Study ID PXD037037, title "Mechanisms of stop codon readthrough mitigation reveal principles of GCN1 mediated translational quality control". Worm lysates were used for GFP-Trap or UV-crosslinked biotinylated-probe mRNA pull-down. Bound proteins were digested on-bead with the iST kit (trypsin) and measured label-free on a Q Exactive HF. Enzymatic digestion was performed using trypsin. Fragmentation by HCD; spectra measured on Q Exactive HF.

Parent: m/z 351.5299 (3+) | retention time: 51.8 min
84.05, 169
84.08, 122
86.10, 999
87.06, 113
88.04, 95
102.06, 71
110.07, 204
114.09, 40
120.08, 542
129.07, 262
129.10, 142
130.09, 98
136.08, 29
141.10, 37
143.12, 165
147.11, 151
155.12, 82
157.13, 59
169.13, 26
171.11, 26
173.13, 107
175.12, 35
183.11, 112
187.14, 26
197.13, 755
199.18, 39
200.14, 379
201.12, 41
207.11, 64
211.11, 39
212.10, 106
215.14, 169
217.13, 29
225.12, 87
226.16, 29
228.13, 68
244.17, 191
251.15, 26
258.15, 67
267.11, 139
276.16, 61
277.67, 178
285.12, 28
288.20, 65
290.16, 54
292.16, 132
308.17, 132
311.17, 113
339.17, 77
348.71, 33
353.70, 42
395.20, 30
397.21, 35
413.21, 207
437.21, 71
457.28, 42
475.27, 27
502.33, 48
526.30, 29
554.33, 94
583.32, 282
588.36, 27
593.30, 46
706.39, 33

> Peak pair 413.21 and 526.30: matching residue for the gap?
Measured gap 113.09 versus residue mass 113.08: a match to leucine or isoleucine (L/I).

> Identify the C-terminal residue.
Lysine (K).

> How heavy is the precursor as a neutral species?
1051.568 Da, found by subtracting 1.00728 from the m/z and multiplying the difference by 3.

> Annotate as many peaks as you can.
- immonium E-H2O, 84.05
- immonium K-NH3, 84.08
- immonium L/I, 86.10
- immonium N, 87.06
- a_1, 102.06
- immonium H, 110.07
- y_1-H2O, 129.10
- y_1-NH3, 130.09
- y_1, 147.11
- y_3 2+, 207.11
- a_2, 215.14
- b_2-H2O, 225.12
- y_2-H2O, 258.15
- y_2, 276.16
- y_5 2+, 292.16
- int GIH, 308.17
- b_3-H2O, 339.17
- y_6 2+, 348.71
- y_3-H2O, 395.20
- y_7-NH3 2+, 397.21
- y_3, 413.21
- int GIHE, 437.21
- y_4, 526.30
- y_5, 583.32

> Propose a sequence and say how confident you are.
EINIGIHEK
P(correct): 0.99

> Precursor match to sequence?
The m/z should be 351.5293 in theory, so the error is +1.6 ppm.